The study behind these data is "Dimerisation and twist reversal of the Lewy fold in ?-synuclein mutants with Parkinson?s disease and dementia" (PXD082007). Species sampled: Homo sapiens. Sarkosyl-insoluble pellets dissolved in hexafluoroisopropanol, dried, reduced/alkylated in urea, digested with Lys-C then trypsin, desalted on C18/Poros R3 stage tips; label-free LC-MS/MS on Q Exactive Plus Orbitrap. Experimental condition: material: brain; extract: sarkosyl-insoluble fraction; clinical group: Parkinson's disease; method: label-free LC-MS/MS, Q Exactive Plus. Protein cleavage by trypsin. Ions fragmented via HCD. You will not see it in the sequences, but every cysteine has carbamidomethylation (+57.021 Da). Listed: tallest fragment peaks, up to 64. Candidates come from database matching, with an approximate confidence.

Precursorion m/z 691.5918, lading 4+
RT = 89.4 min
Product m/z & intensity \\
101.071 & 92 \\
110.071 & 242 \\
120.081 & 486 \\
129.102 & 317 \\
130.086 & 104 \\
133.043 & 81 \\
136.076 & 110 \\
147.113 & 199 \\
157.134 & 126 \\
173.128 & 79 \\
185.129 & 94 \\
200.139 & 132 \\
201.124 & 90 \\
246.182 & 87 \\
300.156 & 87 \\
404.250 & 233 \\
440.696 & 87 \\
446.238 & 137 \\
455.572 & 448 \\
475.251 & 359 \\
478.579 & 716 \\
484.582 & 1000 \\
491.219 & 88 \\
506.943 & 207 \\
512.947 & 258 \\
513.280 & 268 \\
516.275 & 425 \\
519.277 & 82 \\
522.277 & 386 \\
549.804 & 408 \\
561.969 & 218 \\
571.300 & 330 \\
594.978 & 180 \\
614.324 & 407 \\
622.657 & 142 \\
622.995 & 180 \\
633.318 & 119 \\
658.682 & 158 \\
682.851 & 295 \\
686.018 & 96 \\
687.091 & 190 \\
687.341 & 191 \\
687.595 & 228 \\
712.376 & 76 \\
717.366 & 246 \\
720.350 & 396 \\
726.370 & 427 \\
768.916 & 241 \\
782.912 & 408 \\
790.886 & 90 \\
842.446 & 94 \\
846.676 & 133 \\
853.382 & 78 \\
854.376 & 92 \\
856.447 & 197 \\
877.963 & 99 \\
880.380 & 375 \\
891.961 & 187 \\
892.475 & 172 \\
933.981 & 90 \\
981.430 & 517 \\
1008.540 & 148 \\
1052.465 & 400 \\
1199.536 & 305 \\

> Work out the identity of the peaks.
147.113 [y1 +K], 246.182 [y2 +V], 404.250 [y4 +GT], 519.277 [y5 +D], 633.318 [y6 +N], 720.350 [y7 +S], 880.380 [y8 +C], 440.696 [y8(2+)], 981.430 [y9 +T], 491.219 [y9(2+)], 1052.465 [y10 +A], 1199.536 [y11 +F], 549.804 [b10(2+)], 614.324 [b11(2+) +E], 682.851 [b12(2+) +H], 455.572 [b12(3+)], 726.370 [b13(2+) +S], 484.582 [b13(3+)], 782.912 [b14(2+) +L], 522.277 [b14(3+)], 856.447 [b15(2+) +F], 571.300 [b15(3+)], 891.961 [b16(2+) +A], 594.978 [b16(3+)], 129.102 [y1-H2O], 130.086 [y1-NH3], 717.366 [b13-H2O(2+)], 933.981 [b17-NH3(2+)], 687.091 [prec-H2O(4+)], 687.341 [prec-NH3(4+)], 173.128 [SL-CO internal], 201.124 [SL internal], 110.071 [immonium H], 120.081 [immonium F], 133.043 [immonium C(cam)], 687.595 [prec-NH3(4+) M+1]

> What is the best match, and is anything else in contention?
SAVNRIRVSDEHSLFATCSNDGTVK
Confidence: secure, 99%

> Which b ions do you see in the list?
b10, b11, b12, b13, b14, b15 and b16.

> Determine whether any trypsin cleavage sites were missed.
Cleavage was missed after R5 and R7, for a total of 2.

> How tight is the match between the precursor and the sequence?
The m/z calculates to 691.5924, so the error is -0.9 ppm.